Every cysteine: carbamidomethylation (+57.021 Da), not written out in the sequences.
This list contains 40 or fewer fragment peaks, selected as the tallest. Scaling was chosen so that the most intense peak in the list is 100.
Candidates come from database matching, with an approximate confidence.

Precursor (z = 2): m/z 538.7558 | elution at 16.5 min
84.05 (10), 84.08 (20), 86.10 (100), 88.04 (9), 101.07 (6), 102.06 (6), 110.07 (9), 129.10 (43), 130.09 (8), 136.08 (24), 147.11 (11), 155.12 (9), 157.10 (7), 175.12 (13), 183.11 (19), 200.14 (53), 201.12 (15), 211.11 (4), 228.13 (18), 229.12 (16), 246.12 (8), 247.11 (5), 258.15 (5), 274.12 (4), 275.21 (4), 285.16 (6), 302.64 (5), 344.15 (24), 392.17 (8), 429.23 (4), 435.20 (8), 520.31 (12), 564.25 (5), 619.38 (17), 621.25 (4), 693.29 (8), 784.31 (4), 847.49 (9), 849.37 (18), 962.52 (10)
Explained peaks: 147.11 -> y1 | 435.20 -> y3 | 564.25 -> y4 | 693.29 -> y5 | 849.37 -> y7 | 228.13 -> b2 | 285.16 -> b3 | 129.10 -> y1-H2O | 130.09 -> y1-NH3 | 258.15 -> y2-NH3 | 211.11 -> b2-NH3 | 200.14 -> a2 | 157.10 -> int GV | 84.05 -> imm(E-H2O) | 84.08 -> imm(K-NH3) | 86.10 -> imm(L/I) | 101.07 -> imm(Q) | 102.06 -> imm(E)
ID: NLGVEECQK
Reliability: 99%
Modified residues: only the fixed ones
Elemental formula: C43H73N13O17S
Monoisotopic mass: 1075.4968 Da
Precursor mass error: +0.2 ppm
Matched intensity: 59%
Cleavages seen: 6 of 8
Organism: Echinococcus multilocularis
Order not fixed by the main ion series: N1-L2, C7-Q8
Likely co-fragmented peptide: IDDIVSGTKK (2+, m/z 538.30): 229.12 -> b2 | 275.21 -> y2 | 344.15 -> b3 | 520.31 -> y5 | 619.38 -> y6 | 847.49 -> y8 | 962.52 -> y9

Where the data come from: Species sampled: Echinococcus multilocularis. Recorded for this sample: material: metacestode vesicle tissue; method: nanoLC C18, Q Exactive, data-dependent label-free. The digesting enzyme was trypsin. Fragmentation by HCD.